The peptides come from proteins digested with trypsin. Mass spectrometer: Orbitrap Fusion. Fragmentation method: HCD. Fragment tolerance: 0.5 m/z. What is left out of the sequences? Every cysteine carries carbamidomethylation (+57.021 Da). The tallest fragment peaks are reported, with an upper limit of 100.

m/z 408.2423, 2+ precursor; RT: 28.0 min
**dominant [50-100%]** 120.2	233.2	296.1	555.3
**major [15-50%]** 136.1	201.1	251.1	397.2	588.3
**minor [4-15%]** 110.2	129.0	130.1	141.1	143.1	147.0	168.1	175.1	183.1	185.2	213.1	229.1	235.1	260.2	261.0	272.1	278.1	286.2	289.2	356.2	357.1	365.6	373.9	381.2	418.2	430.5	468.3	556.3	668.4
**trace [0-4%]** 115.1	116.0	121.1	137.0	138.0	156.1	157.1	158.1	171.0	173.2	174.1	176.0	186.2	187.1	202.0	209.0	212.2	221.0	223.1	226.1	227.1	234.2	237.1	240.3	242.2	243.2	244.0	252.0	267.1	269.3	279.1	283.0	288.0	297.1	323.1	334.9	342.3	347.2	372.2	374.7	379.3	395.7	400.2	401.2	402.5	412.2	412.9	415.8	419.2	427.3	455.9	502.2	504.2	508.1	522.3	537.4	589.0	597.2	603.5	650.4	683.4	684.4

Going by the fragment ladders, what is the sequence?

The precursor's neutral mass is 814.470 Da, given m/z 408.2423 and charge 2+.

The y series is read from the C-terminus and starts from water plus a proton (19.018):
y1 147.0: +128.0 = K/Q
y2 260.2: +113.2 = L/I
y3 397.2: +137.0 = H
y4 468.3: +71.1 = A
y5 555.3: +87.0 = S
y6 668.4: +113.1 = L/I
MH+ - last y ion: 147.1 = F

Peptide match FISAHLK; calc. mass 814.470 Da. The masses do not tell L from I or K from Q, so that choice is not read from the ladders.

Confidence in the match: confident
Ion assignments: 147.0 [y1]; 233.2 [a2]; 242.2 [y2-H2O]; 260.2 [y2]; 278.1 [y5^2]; 397.2 [y3]; 401.2 [b4-H2O]; 468.3 [y4]; 555.3 [y5]; 650.4 [y6-H2O]; 668.4 [y6]